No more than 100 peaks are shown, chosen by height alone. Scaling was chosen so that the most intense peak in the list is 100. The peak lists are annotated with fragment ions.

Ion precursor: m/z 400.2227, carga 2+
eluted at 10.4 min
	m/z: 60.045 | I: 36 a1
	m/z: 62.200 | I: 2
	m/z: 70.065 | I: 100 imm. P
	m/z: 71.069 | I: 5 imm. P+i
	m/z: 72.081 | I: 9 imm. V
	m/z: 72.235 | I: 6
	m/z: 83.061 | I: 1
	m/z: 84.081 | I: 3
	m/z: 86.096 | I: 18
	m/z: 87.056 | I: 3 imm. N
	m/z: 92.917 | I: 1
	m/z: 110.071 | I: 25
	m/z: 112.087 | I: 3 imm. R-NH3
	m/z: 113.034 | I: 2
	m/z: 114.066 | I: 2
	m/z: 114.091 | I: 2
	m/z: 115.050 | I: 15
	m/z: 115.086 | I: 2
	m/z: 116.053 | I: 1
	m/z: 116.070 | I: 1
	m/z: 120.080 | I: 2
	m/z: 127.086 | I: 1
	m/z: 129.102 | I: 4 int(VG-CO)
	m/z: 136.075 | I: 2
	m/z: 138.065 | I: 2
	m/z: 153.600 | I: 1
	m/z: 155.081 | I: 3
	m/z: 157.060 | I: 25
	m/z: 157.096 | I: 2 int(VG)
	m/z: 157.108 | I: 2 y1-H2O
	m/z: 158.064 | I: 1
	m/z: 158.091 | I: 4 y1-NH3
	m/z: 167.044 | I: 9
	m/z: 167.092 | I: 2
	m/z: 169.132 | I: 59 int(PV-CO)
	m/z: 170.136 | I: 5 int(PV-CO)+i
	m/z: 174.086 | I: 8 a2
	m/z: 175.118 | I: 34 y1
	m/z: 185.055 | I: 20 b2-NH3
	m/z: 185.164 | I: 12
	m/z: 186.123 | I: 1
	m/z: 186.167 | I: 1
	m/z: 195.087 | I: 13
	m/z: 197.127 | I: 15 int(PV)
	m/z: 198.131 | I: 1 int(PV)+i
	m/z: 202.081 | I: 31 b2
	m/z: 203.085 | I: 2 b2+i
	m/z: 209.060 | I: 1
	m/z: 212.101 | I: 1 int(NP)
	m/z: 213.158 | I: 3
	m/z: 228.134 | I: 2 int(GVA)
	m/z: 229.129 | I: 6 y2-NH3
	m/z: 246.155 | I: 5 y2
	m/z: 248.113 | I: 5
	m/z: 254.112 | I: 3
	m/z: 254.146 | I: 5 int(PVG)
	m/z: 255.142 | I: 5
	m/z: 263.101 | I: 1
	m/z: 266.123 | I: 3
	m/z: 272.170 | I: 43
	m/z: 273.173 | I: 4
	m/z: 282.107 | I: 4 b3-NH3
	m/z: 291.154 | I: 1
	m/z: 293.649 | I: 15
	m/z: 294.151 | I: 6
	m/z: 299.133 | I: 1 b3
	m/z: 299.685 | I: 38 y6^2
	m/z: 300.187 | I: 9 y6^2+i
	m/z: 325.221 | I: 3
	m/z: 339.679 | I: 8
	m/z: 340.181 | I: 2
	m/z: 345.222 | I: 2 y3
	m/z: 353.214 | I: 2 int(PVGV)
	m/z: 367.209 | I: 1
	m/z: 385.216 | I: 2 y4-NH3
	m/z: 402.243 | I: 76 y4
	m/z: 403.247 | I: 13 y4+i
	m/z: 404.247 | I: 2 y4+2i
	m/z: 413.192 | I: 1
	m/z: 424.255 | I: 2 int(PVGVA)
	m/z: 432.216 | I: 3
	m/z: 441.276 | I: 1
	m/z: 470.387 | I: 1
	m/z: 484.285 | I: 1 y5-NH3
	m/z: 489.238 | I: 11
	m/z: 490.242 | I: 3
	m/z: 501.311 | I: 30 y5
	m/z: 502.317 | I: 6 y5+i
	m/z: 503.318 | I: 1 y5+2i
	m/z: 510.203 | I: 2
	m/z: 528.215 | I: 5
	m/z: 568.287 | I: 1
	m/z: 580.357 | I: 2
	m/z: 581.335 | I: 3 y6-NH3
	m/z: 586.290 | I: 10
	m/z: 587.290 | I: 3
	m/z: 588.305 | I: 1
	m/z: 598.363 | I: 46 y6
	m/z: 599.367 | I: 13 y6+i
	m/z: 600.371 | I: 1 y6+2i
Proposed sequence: SNPVGVAR
Certainty: almost certain
Chemical formula: C33H58N12O11
Precursor mass error: -4.9 ppm
Share of listed intensity explained: 67%
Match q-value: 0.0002
From protein: Uncharacterized protein (NITMOv2_0519, A0A0K2G7Q4)
Location: 297-304
Taxon: Nitrospira moscoviensis
Measured neutral mass: 798.431 Da
Order not fixed by the main ion series: S1-N2

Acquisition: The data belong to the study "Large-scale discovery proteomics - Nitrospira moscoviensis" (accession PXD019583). Source organism: Nitrospira moscoviensis. Sample details: run type: fraction series; strain: M-1; genome: NZ_CP011801.1; material: cells; medium: NOB mineral salts medium with nitrite; setting: membrane bioreactor, steady state; extract: soluble protein fraction, high pH reversed-phase fractionated; fraction: high pH fraction 2. Digestion enzyme: trypsin. Spectra from Q Exactive.